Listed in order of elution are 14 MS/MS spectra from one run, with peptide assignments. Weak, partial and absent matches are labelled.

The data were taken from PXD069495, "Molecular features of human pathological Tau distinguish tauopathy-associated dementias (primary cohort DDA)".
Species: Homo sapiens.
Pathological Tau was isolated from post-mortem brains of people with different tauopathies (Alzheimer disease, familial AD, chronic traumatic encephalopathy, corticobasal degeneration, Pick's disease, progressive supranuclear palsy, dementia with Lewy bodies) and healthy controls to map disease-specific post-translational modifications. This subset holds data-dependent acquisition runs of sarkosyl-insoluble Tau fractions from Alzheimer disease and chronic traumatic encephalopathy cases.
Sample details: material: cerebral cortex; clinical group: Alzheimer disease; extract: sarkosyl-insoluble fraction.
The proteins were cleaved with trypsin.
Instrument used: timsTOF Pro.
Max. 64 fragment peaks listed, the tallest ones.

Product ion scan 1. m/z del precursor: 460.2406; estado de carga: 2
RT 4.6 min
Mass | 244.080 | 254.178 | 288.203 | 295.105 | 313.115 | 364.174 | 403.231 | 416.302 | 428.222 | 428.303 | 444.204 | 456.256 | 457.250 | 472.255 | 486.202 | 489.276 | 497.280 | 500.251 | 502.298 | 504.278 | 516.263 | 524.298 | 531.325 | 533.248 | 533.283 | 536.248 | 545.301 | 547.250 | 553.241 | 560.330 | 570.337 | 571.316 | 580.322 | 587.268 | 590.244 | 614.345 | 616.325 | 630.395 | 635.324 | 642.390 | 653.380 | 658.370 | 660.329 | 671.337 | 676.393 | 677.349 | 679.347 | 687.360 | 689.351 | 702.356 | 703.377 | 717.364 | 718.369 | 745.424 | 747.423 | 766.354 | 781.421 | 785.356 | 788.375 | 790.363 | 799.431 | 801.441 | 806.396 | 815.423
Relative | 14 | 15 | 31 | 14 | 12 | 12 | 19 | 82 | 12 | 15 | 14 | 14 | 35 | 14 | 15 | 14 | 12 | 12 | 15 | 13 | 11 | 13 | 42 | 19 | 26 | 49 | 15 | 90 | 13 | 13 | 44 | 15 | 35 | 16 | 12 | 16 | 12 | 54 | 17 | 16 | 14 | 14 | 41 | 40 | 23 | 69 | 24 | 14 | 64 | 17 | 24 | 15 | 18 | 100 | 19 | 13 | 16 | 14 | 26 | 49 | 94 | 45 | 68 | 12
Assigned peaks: none
Top hit: none found

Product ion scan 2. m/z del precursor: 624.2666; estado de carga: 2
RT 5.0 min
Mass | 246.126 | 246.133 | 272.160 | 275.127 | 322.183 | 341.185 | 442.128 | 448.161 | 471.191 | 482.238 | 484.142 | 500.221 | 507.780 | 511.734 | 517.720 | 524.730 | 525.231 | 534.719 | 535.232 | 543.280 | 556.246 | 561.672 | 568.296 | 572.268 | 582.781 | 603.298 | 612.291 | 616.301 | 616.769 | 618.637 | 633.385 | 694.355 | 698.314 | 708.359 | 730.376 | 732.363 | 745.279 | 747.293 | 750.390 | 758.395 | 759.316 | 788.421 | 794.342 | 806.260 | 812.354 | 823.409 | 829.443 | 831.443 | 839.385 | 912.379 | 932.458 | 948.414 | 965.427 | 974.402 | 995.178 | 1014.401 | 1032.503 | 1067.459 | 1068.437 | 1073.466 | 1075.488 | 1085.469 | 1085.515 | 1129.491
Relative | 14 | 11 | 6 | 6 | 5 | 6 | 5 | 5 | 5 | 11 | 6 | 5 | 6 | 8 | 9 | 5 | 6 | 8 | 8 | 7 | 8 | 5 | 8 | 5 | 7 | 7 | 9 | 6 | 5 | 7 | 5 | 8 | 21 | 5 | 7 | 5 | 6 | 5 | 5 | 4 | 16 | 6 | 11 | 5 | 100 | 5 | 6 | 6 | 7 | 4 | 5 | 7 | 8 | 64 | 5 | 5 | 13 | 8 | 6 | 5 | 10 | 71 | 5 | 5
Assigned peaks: none
Top hit: unknown

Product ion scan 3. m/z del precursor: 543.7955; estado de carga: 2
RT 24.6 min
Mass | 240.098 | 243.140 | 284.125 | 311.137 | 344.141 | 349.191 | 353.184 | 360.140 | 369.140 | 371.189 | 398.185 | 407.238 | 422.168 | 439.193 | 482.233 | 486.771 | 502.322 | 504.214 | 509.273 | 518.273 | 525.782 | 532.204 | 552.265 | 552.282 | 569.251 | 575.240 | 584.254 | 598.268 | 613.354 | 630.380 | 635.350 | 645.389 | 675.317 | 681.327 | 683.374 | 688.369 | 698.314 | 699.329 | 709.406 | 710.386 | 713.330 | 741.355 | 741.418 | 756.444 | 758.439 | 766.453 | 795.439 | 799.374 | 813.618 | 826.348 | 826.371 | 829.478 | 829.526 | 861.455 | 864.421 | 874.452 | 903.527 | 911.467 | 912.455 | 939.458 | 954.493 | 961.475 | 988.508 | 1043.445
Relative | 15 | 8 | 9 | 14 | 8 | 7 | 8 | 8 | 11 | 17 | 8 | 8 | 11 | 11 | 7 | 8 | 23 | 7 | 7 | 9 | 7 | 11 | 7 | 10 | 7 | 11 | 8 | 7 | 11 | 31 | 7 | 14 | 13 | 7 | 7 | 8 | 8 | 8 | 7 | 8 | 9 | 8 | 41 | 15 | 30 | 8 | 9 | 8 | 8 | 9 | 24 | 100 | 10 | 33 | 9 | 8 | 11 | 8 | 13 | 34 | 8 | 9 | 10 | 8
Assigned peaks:
| m/z | ion |
|---|---|
| 502.322 | y4 |
| 630.380 | y5 +Q |
| 758.439 | y6 +Q |
| 829.478 | y7 +A |
| 613.354 | y5-NH3 |
| 741.418 | y6-NH3 |
| 240.098 | b2-H2O |
| 311.137 | b3-H2O |
| 439.193 | b4-H2O |
| 681.327 | b6-NH3 |
Top hit: EQAQQIELK [very likely, 95%]
Stretches of unproven order: E1-Q2, I6-K9

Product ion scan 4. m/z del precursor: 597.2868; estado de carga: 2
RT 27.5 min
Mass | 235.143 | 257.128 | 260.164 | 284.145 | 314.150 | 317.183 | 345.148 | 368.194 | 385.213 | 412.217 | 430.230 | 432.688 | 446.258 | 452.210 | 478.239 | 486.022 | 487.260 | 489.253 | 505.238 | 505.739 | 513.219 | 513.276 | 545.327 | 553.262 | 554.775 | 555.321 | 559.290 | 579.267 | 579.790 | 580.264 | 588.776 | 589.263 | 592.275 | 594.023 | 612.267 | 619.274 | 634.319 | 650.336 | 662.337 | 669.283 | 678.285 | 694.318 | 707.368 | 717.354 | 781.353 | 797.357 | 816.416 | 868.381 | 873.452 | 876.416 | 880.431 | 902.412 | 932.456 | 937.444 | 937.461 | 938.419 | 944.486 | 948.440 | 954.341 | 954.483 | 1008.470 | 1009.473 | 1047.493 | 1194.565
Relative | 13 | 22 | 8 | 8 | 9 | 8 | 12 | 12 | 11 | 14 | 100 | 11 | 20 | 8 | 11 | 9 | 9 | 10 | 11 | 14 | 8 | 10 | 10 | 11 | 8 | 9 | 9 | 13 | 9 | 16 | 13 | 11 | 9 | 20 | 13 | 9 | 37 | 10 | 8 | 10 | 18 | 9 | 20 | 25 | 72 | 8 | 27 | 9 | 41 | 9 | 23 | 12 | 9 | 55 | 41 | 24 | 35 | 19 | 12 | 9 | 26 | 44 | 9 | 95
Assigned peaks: none
Top hit: no confident match

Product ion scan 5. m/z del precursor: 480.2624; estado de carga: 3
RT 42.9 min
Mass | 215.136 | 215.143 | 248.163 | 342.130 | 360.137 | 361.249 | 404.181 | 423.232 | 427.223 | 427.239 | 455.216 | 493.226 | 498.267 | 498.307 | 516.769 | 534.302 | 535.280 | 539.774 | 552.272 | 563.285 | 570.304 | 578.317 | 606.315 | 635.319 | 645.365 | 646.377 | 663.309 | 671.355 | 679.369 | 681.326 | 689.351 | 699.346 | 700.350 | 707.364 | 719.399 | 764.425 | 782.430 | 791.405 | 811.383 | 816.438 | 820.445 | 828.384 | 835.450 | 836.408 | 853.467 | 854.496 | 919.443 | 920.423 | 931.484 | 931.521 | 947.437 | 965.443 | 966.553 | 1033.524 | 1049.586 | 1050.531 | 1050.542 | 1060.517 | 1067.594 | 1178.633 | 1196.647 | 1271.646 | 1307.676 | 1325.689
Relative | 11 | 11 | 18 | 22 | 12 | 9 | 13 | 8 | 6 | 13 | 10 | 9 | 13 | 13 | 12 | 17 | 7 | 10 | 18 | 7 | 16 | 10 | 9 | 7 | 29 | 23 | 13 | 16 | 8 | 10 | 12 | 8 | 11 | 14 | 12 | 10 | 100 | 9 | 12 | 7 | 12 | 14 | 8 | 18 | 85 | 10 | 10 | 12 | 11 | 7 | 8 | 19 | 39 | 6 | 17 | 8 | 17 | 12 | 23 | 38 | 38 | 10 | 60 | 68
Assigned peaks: none
Top hit: unknown

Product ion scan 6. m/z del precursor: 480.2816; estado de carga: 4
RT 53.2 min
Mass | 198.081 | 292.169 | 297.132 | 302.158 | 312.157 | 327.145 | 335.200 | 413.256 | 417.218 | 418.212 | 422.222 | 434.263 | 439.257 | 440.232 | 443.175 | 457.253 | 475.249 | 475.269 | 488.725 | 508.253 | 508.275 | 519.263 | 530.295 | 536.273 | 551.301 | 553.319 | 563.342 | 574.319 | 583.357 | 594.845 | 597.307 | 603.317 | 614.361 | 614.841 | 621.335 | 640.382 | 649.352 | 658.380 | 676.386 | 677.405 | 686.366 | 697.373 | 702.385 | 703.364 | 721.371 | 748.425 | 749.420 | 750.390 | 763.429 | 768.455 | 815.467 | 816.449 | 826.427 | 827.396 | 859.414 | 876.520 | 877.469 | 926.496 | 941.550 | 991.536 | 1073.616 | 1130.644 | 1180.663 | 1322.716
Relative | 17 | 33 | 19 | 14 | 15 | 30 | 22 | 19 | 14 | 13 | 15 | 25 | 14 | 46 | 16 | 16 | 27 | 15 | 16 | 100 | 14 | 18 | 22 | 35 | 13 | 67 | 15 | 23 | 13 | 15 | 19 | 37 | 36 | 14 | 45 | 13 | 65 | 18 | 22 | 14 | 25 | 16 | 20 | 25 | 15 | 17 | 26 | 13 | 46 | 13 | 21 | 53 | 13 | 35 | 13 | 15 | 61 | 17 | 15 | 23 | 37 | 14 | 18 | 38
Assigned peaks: none
Top hit: unknown

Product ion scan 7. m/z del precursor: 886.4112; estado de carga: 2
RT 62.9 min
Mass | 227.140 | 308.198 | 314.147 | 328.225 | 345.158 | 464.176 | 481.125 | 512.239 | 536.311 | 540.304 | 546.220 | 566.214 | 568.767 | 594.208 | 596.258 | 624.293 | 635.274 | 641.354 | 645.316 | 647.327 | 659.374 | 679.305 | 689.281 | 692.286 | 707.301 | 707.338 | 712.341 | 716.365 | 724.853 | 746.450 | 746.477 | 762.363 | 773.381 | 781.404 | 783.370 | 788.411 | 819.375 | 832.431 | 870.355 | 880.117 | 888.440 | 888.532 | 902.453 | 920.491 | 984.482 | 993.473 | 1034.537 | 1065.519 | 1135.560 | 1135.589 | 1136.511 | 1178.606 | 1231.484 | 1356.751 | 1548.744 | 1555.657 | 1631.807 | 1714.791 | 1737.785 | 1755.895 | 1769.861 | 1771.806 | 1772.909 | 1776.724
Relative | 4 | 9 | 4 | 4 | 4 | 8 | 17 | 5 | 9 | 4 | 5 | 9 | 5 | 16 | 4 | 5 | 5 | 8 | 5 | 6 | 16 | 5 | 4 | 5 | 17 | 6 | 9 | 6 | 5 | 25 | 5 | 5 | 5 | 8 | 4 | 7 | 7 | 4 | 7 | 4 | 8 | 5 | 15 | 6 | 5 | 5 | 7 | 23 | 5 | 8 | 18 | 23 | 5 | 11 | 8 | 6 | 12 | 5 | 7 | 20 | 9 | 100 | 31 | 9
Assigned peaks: none
Top hit: no confident match

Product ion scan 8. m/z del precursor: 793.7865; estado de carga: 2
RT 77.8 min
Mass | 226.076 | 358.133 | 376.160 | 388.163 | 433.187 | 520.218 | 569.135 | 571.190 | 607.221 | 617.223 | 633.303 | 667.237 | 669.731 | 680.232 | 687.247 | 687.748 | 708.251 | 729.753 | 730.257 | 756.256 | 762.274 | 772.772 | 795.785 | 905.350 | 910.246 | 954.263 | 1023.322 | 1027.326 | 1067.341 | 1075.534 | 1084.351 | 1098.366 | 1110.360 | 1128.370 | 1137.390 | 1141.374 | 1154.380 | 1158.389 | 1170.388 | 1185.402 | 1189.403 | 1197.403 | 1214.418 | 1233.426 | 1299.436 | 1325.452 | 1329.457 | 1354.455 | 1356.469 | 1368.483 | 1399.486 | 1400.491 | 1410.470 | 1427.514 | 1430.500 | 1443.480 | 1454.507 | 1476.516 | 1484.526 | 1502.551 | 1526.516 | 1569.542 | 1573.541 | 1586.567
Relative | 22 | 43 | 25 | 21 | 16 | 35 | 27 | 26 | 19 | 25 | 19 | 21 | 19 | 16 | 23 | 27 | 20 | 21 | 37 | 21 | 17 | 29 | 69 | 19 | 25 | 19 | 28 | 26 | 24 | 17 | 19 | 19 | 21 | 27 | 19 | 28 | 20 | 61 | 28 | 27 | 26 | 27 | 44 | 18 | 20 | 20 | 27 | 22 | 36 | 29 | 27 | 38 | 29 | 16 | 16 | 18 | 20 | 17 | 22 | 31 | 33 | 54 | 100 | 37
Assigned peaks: none
Top hit: none found

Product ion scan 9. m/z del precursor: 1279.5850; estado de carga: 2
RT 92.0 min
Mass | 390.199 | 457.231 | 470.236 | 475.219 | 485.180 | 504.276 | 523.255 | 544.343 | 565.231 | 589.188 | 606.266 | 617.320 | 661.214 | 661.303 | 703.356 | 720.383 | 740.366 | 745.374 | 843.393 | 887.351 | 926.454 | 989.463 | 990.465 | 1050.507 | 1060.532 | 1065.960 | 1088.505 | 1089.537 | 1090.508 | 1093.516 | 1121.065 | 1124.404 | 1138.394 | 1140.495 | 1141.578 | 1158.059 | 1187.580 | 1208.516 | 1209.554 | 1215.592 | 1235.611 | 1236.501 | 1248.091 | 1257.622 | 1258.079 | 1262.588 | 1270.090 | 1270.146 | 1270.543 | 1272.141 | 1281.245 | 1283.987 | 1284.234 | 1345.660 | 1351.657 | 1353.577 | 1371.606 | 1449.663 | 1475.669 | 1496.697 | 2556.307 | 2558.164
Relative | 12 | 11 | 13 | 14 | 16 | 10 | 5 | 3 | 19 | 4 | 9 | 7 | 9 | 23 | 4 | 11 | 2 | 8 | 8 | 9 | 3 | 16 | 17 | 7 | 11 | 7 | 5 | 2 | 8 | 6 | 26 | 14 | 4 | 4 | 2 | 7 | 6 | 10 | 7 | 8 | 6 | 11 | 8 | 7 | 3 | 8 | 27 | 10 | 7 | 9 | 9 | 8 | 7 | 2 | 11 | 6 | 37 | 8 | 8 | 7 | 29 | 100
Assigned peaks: none
Top hit: unknown

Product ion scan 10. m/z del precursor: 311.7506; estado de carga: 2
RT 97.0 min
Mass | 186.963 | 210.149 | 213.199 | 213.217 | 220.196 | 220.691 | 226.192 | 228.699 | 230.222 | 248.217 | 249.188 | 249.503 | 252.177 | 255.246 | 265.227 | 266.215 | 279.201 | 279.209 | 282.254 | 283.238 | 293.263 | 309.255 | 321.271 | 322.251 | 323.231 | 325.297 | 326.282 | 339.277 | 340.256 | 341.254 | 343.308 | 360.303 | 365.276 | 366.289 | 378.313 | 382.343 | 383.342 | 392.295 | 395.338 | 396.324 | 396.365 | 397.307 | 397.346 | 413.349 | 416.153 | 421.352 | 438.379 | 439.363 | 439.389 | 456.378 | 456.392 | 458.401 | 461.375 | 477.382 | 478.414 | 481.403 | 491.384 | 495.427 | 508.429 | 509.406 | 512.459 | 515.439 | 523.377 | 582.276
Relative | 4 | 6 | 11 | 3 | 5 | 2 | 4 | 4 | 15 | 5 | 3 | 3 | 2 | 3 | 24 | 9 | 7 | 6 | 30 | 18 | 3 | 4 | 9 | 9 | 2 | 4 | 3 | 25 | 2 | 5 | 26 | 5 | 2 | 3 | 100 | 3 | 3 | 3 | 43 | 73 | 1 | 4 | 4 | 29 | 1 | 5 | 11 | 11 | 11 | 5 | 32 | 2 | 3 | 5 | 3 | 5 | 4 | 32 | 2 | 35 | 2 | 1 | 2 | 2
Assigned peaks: none
Top hit: not identified

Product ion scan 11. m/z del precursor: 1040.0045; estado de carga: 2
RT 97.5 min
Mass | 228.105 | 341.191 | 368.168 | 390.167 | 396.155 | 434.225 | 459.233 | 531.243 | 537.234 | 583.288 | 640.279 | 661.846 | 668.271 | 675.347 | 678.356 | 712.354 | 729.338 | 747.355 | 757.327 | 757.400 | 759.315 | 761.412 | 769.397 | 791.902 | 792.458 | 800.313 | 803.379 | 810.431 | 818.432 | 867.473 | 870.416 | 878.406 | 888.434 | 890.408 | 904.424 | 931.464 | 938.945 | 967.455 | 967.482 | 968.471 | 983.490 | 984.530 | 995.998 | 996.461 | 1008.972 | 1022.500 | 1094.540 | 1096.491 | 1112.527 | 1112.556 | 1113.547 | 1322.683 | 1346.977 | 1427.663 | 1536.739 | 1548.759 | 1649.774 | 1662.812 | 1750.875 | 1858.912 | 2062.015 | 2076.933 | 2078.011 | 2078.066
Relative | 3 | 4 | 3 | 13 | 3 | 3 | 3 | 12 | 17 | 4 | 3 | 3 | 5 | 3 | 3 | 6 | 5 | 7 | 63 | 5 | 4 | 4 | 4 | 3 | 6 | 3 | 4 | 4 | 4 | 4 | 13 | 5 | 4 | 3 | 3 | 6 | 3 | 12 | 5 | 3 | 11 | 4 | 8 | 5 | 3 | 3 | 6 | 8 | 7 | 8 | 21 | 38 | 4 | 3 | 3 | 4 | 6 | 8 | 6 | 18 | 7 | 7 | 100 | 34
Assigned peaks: none
Top hit: unidentified

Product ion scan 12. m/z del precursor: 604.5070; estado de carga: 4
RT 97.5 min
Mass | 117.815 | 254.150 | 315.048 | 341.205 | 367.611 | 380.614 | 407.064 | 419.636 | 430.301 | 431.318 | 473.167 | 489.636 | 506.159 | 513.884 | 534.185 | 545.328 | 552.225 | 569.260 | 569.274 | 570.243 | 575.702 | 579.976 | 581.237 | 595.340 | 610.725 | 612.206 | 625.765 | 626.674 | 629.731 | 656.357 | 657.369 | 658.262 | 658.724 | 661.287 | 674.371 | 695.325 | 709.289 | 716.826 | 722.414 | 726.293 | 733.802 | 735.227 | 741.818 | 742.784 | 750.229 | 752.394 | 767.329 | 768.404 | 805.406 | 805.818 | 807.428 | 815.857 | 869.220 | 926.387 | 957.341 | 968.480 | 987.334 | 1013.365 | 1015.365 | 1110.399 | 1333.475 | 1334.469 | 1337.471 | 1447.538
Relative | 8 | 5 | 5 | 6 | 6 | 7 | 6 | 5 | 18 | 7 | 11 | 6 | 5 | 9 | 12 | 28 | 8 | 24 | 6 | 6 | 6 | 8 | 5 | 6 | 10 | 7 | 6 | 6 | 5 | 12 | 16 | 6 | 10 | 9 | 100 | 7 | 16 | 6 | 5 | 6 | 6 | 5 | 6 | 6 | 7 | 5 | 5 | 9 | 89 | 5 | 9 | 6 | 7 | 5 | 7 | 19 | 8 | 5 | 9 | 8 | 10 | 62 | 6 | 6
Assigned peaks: none
Top hit: no peptide assigned

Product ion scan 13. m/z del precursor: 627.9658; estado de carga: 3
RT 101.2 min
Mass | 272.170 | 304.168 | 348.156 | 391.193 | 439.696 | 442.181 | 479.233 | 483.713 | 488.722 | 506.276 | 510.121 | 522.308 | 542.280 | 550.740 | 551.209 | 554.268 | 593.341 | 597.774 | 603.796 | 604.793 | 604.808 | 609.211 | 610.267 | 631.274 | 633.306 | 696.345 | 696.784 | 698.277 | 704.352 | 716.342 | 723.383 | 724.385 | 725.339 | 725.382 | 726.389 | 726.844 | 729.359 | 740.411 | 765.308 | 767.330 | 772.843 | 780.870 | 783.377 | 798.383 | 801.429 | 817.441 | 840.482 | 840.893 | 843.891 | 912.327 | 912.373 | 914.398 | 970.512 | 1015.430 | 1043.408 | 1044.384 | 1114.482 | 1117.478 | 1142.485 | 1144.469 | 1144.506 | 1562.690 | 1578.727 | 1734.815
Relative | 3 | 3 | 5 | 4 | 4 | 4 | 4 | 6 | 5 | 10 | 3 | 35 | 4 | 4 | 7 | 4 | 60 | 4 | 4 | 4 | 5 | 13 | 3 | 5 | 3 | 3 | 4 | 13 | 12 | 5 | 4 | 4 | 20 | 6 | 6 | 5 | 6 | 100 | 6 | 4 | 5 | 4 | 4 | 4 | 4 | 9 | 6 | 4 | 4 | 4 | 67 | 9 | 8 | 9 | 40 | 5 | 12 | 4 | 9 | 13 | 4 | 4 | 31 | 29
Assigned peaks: none
Top hit: no reliable match

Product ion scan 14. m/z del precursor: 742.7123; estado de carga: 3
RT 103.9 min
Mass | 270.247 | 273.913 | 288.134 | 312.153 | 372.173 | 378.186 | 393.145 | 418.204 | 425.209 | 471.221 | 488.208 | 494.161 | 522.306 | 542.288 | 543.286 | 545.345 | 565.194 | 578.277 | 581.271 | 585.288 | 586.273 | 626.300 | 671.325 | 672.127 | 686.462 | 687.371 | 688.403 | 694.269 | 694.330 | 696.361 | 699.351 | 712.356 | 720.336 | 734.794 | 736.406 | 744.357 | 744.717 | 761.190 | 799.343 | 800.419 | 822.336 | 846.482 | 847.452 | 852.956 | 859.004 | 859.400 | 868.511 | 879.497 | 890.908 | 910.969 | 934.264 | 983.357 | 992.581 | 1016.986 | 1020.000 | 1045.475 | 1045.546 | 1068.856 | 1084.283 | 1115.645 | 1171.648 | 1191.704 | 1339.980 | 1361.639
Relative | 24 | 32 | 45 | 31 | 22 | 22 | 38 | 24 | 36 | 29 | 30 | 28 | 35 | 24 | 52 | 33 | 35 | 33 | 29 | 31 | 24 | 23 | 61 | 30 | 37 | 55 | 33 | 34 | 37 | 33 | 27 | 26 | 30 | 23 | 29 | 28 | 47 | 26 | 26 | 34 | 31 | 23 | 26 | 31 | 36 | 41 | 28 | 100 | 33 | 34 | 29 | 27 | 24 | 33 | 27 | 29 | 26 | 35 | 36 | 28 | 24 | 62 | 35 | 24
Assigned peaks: none
Top hit: not identified